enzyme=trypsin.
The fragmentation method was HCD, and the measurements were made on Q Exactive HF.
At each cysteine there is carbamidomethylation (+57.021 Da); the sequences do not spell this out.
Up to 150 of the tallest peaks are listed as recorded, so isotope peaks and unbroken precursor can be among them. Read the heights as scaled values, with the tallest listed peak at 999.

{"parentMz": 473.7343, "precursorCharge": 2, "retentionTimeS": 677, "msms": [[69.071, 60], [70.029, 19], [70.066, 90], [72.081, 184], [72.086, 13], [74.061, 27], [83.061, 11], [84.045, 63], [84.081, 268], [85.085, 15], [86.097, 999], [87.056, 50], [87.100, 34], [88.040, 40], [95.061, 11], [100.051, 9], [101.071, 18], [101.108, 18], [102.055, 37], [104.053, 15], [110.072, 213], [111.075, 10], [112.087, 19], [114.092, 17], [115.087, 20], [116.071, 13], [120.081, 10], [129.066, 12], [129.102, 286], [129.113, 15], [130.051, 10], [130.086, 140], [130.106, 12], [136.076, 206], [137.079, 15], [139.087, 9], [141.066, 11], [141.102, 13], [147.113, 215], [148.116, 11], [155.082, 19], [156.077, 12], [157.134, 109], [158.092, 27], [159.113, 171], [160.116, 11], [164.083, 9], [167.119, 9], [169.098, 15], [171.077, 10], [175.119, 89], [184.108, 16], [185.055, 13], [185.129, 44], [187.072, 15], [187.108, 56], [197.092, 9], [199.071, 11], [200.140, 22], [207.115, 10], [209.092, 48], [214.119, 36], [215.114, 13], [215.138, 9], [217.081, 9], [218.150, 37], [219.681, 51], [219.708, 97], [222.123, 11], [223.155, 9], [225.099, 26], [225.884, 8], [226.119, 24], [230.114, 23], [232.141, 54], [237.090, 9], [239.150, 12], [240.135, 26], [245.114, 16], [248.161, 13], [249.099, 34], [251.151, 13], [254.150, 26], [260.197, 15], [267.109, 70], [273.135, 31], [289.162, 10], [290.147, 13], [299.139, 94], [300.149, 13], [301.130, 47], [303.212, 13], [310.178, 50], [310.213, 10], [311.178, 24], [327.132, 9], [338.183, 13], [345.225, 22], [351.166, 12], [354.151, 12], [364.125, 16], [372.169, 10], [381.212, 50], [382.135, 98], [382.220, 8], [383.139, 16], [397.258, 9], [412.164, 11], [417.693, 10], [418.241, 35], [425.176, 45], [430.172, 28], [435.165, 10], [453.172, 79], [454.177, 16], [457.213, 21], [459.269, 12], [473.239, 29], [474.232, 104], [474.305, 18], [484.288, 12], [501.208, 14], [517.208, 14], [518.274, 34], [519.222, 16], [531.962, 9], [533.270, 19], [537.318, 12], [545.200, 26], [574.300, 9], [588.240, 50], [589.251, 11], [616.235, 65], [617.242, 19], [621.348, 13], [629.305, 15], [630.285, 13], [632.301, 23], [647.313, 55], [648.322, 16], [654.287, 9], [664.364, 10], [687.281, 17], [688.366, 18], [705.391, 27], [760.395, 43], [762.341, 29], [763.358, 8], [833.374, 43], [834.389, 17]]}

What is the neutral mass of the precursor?
945.454 Da = 2 × (m/z − 1.00728).

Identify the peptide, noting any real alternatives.
  IADEHYAK 99%

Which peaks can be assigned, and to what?
m/z 147.113: y1
m/z 218.150: y2
m/z 381.212: y3
m/z 518.274: y4
m/z 647.313: y5
m/z 762.341: y6
m/z 833.374: y7
m/z 185.129: b2
m/z 129.102: y1-H2O
m/z 130.086: y1-NH3
m/z 200.140: y2-H2O
m/z 629.305: y5-H2O
m/z 630.285: y5-NH3
m/z 167.119: b2-H2O
m/z 157.134: a2
m/z 364.125: internal-DEH-H2O
m/z 372.169: internal-HYA
m/z 382.135: internal-DEH
m/z 412.164: internal-EHY-H2O
m/z 430.172: internal-EHY
m/z 453.172: internal-ADEH
m/z 501.208: internal-EHYA
m/z 545.200: internal-DEHY
m/z 84.045: imm(E-H2O)
m/z 84.081: imm(K-NH3)
m/z 86.097: imm(L/I)
m/z 88.040: imm(D)
m/z 101.108: imm(K)
m/z 102.055: imm(E)
m/z 110.072: imm(H)
m/z 136.076: imm(Y)
m/z 85.085: imm(K-NH3) isotope
m/z 87.100: imm(L/I) isotope
m/z 111.075: imm(H) isotope
m/z 137.079: imm(Y) isotope
m/z 148.116: y1 isotope
m/z 383.139: internal-DEH isotope
m/z 454.177: internal-ADEH isotope
m/z 648.322: y5 isotope

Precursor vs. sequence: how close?
theoretical_mz=473.7351; error=-1.6 ppm.